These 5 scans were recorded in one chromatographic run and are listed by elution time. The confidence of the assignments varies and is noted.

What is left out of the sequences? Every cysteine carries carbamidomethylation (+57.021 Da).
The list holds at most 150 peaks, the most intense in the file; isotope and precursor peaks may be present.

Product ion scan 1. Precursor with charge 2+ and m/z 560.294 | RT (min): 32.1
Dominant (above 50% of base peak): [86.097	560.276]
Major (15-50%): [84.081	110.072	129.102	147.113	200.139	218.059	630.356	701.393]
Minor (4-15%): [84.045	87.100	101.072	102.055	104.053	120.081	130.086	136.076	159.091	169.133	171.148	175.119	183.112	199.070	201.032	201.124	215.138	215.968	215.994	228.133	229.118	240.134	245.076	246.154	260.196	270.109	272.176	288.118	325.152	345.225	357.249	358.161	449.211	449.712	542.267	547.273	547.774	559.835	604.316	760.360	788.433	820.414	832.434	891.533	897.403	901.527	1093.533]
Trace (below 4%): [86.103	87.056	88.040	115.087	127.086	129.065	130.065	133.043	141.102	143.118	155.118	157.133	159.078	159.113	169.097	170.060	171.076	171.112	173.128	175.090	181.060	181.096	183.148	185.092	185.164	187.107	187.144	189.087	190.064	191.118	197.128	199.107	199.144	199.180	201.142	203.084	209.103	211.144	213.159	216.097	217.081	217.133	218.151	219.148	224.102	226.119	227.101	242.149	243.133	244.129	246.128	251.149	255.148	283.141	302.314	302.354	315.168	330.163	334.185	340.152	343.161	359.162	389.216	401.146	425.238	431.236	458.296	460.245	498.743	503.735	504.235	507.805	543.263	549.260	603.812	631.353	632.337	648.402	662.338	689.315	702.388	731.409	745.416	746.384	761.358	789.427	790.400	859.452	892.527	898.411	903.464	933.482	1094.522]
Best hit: GCIGCLTPLK at M+1
Est. probability: 0.90
Matched intensity: 27%
Bonds covered: 7 of 9
Residues the ladder does not order: G1-C2, C5-L6
Assignments: 86.097 = immonium L/I, 129.102 = y_1-18, 218.059 = b_2, 147.113 = y_1, 84.081 = immonium K-17, 788.433 = y_7, 357.249 = y_3, 130.086 = y_1-17, 87.100 = immonium L/I isotope, 260.196 = y_2, 190.064 = a_2, 133.043 = immonium C(cam), 458.296 = y_4, 731.409 = y_6

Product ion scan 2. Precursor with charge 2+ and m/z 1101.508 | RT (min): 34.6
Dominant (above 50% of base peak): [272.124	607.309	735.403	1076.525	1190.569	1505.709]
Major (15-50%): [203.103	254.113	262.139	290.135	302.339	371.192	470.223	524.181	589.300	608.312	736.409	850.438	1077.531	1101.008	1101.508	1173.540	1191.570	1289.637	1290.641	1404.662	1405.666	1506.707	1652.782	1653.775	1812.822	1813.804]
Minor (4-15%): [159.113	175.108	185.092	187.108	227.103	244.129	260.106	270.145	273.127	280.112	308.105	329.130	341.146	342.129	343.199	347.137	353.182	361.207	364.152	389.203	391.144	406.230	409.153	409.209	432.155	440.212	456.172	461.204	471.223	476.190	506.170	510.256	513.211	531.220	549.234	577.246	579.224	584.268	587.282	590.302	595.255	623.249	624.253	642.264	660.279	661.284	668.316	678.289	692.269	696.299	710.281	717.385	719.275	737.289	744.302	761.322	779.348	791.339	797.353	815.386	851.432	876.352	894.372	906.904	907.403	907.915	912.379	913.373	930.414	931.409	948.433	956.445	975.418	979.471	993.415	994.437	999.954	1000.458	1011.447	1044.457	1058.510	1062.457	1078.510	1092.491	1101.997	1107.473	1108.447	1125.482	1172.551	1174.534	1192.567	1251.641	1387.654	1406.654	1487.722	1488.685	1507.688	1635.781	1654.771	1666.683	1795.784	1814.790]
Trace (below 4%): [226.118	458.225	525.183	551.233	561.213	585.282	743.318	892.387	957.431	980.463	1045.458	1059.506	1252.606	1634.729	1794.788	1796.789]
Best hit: TTSVCFTDVNPEDKPTFDK at M+1
Est. probability: 0.99
Matched intensity: 77%
Bonds covered: 16 of 18
Residues the ladder does not order: D18-K19
Assignments: 607.309 = y_5, 1076.525 = y_9, 735.403 = y_6, 272.124 = b_3-18, 1190.569 = y_10, 1505.709 = y_13, 1077.531 = y_9 isotope, 1101.508 = p^2+ isotope, 1289.637 = y_11, 371.192 = b_4-18, 1191.570 = y_10 isotope, 1404.662 = y_12, 1101.008 = p^2+, 1506.707 = y_13 isotope, 1652.782 = y_14, 1812.822 = y_15, 470.223 = internal-PEDK, 524.181 = internal-CFTD, 203.103 = b_2, 608.312 = y_5 isotope, 736.409 = y_6 isotope, 1290.641 = y_11 isotope, 1405.666 = y_12 isotope, 262.139 = y_2, 1653.775 = y_14 isotope, 850.438 = y_7, 290.135 = b_3, 1173.540 = y_10-17, 589.300 = y_5-18, 409.209 = y_3, 308.105 = internal-CF, 347.137 = internal-SVC, 912.379 = b_8, 185.092 = b_2-18, 389.203 = b_4, 549.234 = b_5, 531.220 = b_5-18, 280.112 = internal-CF-28, 894.372 = b_8-18, 678.289 = b_6-18, 409.153 = internal-CFT, 461.204 = internal-PTFD, 1058.510 = y_9-18, 1011.447 = b_9, 1125.482 = b_10, 391.144 = internal-CFT-18, 260.106 = internal-VC, 510.256 = y_4, 1174.534 = y_10-17 isotope, 361.207 = a_4, 175.108 = a_2, 342.129 = internal-PED, 907.403 = y_15^2+ isotope, 1795.784 = y_15-17, 999.954 = y_17^2+, 471.223 = internal-PEDK isotope, 329.130 = internal-SVC-18, 979.471 = y_8, 159.113 = internal-SV-28, 587.282 = y_10-17^2+, 717.385 = y_6-18, 906.904 = y_15^2+, 1192.567 = y_10 2nd isotope, 456.172 = internal-NPED, 1488.685 = y_13-17, 1172.551 = y_10-18, 1000.458 = y_17^2+ isotope, 1092.491 = p-17^2+, 273.127 = b_3-18 isotope, 696.299 = b_6, 187.108 = internal-SV, 244.129 = y_2-18, 956.445 = y_16^2+, 1654.771 = y_14 2nd isotope, 227.103 = internal-PE, 797.353 = b_7, 440.212 = internal-VNPE, 364.152 = internal-FTD, 1107.473 = b_10-18, 590.302 = y_5-18 isotope, 341.146 = internal-NPE, 1796.789 = y_15-17 isotope, 1794.788 = y_15-18, 525.183 = internal-CFTD isotope, 1059.506 = y_9-18 isotope

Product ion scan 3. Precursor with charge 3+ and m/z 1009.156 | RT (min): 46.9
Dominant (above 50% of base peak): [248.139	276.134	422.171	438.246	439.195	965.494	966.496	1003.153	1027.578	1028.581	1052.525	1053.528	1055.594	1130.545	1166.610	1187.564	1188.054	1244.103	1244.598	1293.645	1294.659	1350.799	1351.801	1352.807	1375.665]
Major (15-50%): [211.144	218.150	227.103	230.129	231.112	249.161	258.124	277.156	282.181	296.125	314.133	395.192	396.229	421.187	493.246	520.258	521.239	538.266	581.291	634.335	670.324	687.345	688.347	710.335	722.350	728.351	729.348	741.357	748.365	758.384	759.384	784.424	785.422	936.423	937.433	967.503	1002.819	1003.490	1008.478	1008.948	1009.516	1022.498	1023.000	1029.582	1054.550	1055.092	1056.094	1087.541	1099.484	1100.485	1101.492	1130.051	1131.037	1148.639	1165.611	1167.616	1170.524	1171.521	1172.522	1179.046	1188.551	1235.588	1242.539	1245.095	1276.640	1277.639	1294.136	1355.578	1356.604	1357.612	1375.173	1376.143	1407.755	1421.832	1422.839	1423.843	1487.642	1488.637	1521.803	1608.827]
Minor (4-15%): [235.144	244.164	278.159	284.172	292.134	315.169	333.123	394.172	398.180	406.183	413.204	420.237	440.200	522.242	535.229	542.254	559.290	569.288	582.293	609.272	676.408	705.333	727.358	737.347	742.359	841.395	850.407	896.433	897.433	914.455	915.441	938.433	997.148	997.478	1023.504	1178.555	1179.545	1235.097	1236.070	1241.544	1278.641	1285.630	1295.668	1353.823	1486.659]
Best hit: QFYVIDSQGLLTADRDDFVNGTMPGHK at M+1
Est. probability: 0.99
Matched intensity: 35%
Bonds covered: 15 of 26
Residues the ladder does not order: Q1-F2, S7-Q8, G9-L10, L11-D14, R15-D17, F18-V19, P24-G25, H26-K27
Assignments: 438.246 = y_4, 1244.598 = y_23^2+ isotope, 1244.103 = y_23^2+, 248.139 = a_2, 439.195 = b_3, 1187.564 = y_22^2+, 1293.645 = y_24^2+, 422.171 = b_3-17, 276.134 = b_2, 1003.153 = p-18^3+ isotope, 1130.545 = y_21^2+ isotope, 1375.665 = y_25^2+ isotope, 1130.051 = y_21^2+, 1375.173 = y_25^2+, 1245.095 = y_23^2+ 2nd isotope, 521.239 = b_4-17, 1002.819 = p-18^3+, 1294.136 = y_24^2+ isotope, 1003.490 = p-18^3+ 2nd isotope, 1022.498 = y_19^2+, 728.351 = y_13-18^2+, 937.433 = y_17^2+, 1131.037 = y_21^2+ 2nd isotope, 258.124 = b_2-18, 1023.000 = y_19^2+ isotope, 421.187 = b_3-18, 520.258 = b_4-18, 634.335 = b_5-17, 1087.541 = y_10, 1235.588 = y_23-18^2+ isotope, 670.324 = y_6, 710.335 = y_7-17, 748.365 = b_6-18, 538.266 = b_4, 841.395 = y_8, 727.358 = y_7, 1023.504 = y_19^2+ 2nd isotope, 420.237 = y_4-18, 1178.555 = y_22-18^2+, 569.288 = y_5, 440.200 = b_3 isotope, 284.172 = y_2, 522.242 = b_4-17 isotope, 1235.097 = y_23-18^2+, 737.347 = y_13^2+

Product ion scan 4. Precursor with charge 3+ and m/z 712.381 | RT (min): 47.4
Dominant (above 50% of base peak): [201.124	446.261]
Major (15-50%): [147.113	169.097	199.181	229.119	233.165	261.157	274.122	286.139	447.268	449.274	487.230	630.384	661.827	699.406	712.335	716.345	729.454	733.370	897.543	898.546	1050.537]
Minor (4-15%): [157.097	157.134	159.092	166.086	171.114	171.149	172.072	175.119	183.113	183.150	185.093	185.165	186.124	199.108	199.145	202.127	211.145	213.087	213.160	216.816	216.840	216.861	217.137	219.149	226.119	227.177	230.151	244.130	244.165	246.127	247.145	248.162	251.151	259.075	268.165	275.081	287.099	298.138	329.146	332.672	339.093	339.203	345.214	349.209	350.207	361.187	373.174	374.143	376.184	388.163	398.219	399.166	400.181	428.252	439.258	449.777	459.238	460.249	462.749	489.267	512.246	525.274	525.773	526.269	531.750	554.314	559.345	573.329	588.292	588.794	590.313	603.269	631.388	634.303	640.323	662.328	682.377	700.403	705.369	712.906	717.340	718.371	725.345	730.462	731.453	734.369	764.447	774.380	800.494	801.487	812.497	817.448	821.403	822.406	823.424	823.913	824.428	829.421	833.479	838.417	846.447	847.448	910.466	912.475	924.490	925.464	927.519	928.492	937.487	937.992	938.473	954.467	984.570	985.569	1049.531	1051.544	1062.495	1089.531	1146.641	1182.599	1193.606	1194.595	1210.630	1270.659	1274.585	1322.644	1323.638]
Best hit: IFHRPICPWDLPLLDNK at M+1
Est. probability: 0.99
Matched intensity: 20%
Bonds covered: 12 of 16
Residues the ladder does not order: I1-F2, P5-I6, P8-W9, P12-L13
Assignments: 699.406 = y_6, 261.157 = b_2, 733.370 = y_12-18^2+, 661.827 = b_10^2+, 233.165 = a_2, 147.113 = y_1, 462.749 = b_7^2+, 927.519 = y_8, 439.258 = internal-DLPL, 937.487 = b_15^2+, 662.328 = b_10^2+ isotope, 812.497 = y_7, 489.267 = y_4, 718.371 = b_11^2+, 1322.644 = b_10, 937.992 = b_15^2+ isotope, 924.490 = b_7, 376.184 = y_3, 399.166 = internal-PWD, 1210.630 = y_10, 244.130 = y_2-17, 1323.638 = b_10 isotope, 554.314 = b_4, 764.447 = b_6, 398.219 = b_3, 350.207 = y_6^2+, 928.492 = b_15-18^2+, 823.424 = b_13^2+, 682.377 = y_6-17, 1193.606 = y_10-17, 159.092 = immonium W

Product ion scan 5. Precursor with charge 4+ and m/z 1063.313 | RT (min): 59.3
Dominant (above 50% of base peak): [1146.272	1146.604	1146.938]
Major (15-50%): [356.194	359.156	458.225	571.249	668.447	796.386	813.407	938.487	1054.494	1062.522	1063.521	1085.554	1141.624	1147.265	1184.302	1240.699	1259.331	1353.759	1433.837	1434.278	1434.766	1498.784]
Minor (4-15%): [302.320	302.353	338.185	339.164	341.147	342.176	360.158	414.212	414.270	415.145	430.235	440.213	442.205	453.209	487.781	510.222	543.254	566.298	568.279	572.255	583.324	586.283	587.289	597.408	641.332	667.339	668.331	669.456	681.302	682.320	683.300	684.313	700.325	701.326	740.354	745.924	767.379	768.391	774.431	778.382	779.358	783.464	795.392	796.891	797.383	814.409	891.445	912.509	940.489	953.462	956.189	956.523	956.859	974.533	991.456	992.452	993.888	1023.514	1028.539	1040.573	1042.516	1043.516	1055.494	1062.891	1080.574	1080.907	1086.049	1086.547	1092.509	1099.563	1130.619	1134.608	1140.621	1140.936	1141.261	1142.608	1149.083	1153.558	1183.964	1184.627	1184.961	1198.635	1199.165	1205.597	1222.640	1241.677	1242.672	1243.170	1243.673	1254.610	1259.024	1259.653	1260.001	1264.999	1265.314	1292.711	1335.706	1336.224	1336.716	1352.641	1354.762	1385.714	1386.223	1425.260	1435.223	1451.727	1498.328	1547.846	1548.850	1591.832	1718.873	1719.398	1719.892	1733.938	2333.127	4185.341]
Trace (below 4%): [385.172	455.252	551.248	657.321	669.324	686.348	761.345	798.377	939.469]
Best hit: TEQVQNLPTGWEPVSVSHTLQ(deam)ALSVGHLVTQEDAPVILR
Est. probability: 0.70
Competing matches: TEQVQNLPTGWEPVSVSHTLQALSVGHLVTQEDAPVILR at M+1 - 0.20
Assignments under the best match: 359.156 = b_3, 1434.278 = y_27^2+, 668.447 = y_6, 571.249 = internal-PTGWE, 813.407 = b_7, 1141.624 = y_10, 1240.699 = y_11, 458.225 = b_4, 796.386 = b_7-17, 356.194 = internal-QVQ, 1353.759 = y_12, 1498.784 = y_28^2+, 814.409 = b_7 isotope, 683.300 = b_6-17, 442.205 = internal-PTGW, 700.325 = b_6, 1547.846 = y_14, 586.283 = b_5, 797.383 = b_7-17 isotope, 795.392 = b_7-18, 1719.398 = y_32^2+, 1354.762 = y_12 isotope, 572.255 = internal-PTGWE isotope, 440.213 = b_4-18, 1336.224 = y_25^2+, 597.408 = y_5, 1719.892 = y_32^2+ isotope, 1080.574 = y_30^3+, 1080.907 = y_30^3+ isotope, 912.509 = y_8, 1336.716 = y_25^2+ isotope, 1733.938 = y_16, 1254.610 = b_11, 1040.573 = y_9, 1548.850 = y_14 isotope, 669.456 = y_6 isotope, 342.176 = internal-VQN, 1591.832 = y_29^2+, 360.158 = b_3 isotope, 1425.260 = y_27-18^2+, 745.924 = y_13^2+, 774.431 = y_14^2+, 1264.999 = y_35^3+, 1292.711 = y_24^2+, 568.279 = b_5-18, 783.464 = y_7, 2333.127 = b_21, 341.147 = b_3-18, 701.326 = b_6 isotope, 682.320 = b_6-18, 587.289 = b_5 isotope

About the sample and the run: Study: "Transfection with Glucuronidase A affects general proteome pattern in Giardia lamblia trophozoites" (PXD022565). The origin of the sample is Giardia duodenalis assemblage B. The protein sample was treated with trypsin for digestion. Fragmentation was carried out by HCD, with Q Exactive HF as the instrument.